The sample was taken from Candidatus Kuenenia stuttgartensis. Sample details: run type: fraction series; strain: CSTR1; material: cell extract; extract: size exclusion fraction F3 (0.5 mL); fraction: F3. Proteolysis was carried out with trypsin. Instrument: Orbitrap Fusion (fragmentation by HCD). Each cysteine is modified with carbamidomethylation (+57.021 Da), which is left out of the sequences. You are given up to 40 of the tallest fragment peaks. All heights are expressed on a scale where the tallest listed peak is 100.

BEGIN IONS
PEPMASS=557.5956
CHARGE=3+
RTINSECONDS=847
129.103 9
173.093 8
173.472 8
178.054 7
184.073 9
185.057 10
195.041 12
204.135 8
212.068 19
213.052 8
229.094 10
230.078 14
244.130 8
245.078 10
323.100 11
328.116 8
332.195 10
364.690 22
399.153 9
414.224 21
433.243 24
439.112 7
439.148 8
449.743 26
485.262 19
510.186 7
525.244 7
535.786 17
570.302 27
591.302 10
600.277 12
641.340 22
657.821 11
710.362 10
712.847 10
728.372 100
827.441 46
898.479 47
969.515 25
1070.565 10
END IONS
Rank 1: NNQDETAAVSAHTGAGK
ID confidence: secure
PTMs: none; Chemical formula: C66H107N23O28; Explained intensity: 79%; Backbone bonds with an ion: 12 of 16; Observed mass: 1669.765 Da; Order not fixed by the main ion series: D4-E5, G14-A15, G16-K17
Ion assignments:
129.103	y1-H2O
173.093	TA internal
204.135	y2
212.068	b2-NH3
229.094	b2
244.130	TAA internal
245.078	DE internal
332.195	y4
364.690	y8^2
414.224	y9^2
433.243	y5
449.743	y10^2
485.262	y11^2
535.786	y12^2
570.302	y6
591.302	y13-H2O^2
641.340	y7
657.821	y14^2
710.362	y8-H2O
712.847	y15-H2O^2
728.372	y8
827.441	y9
898.479	y10
969.515	y11
1070.565	y12